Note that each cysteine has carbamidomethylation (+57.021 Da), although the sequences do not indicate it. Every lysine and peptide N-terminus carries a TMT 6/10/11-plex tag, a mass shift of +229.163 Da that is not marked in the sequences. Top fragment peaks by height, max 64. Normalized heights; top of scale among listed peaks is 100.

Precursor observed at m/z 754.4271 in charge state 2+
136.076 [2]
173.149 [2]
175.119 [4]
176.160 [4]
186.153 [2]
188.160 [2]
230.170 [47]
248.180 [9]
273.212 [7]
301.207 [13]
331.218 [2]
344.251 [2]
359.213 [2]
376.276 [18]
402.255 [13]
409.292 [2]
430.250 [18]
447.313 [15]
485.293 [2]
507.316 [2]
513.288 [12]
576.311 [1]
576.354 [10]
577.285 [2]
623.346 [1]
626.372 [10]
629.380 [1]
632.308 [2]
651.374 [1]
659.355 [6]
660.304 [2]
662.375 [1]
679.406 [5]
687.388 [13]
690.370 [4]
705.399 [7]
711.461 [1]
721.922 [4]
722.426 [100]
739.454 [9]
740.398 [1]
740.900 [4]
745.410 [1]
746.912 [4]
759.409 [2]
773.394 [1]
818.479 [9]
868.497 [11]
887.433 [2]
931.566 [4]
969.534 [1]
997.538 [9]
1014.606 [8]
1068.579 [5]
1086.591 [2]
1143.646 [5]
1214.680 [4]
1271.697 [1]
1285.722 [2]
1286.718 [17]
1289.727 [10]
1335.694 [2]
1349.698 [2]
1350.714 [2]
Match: AEM(ox)LLEEAK - 99%
Modifications: oxidation on M3 | Mass error: +1.8 ppm | Backbone bonds with an ion: 8 of 8 | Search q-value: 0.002 | Source protein: Laminin subunit beta-1 (LAMB1, P07942) | Protein positions: 1571-1579 | Neutral mass: 1506.840 Da | Stretches of unproven order: none
Ion assignments: 376.276 (y1); 447.313 (y2); 576.354 (y3); 705.399 (y4); 818.479 (y5); 931.566 (y6); 301.207 (b1); 430.250 (b2); 577.285 (b3); 690.370 (b4); 687.388 (y4-H2O); 1014.606 (y7-CH4SO); 1143.646 (y8-CH4SO); 513.288 (b3-CH4SO); 626.372 (b4-CH4SO); 739.454 (b5-CH4SO); 868.497 (b6-CH4SO); 997.538 (b7-CH4SO); 1068.579 (b8-CH4SO); 273.212 (a1); 402.255 (a2); 662.375 (a4); 722.426 (precursor-CH4SO 2+); 230.170 (tag ion)

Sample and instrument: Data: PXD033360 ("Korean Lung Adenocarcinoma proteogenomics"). The sample material stems from Homo sapiens. Recorded for this sample: material: lung tissue; clinical group: never-smoker lung adenocarcinoma without EGFR or ALK alteration; extract: tryptic peptides, high-pH reversed-phase fraction, global proteome; fraction: 3. The peptides result from digestion with trypsin. Acquisition: HCD on Q Exactive.